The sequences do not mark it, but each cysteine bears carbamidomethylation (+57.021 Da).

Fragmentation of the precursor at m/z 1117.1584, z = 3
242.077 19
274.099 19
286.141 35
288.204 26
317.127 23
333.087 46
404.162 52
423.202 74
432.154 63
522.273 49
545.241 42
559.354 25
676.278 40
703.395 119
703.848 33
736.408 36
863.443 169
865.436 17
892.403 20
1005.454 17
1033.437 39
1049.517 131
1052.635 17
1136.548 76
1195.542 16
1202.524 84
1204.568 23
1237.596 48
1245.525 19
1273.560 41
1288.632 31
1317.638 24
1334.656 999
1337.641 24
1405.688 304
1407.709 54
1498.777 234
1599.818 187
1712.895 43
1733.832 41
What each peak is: 288.204 is y(2) +LR; 559.354 is y(5) +SAI; 863.443 is y(8) +CGS; 1049.517 is y(9) +W; 1136.548 is y(10) +S; 1237.596 is y(11) +T; 1334.656 is y(12) +P; 1405.688 is y(13) +A; 333.087 is b(3) +DCG; 432.154 is b(4) +V; 545.241 is b(5) +L; 676.278 is b(6) +M; 1033.437 is b(9) +GNW; 1317.638 is y(12)-NH3; 404.162 is a(4); 286.141 is internal DGI; 317.127 is internal CGV
Best hit: DCGVLMGNWSNCYTDGIAPTSWCGSSAILR isolated at M+1
ID confidence: 85%
Calculated mass: 3347.4468 Da
Explained intensity: 64%
Cleavages seen: 13 of 29
Organism: Danio rerio
Stretches of unproven order: D1-G3, G7-W9, S10-I17, C23-S25, S26-I28, L29-R30

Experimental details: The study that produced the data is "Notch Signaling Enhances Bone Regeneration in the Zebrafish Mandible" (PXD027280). organism=Danio rerio. Sample details: material: regenerating mandible tissue. The digest was prepared with trypsin. Mass spectrometer: Q Exactive HF. Processing: isotope clusters collapsed and converted to charge 1; other peaks left as measured.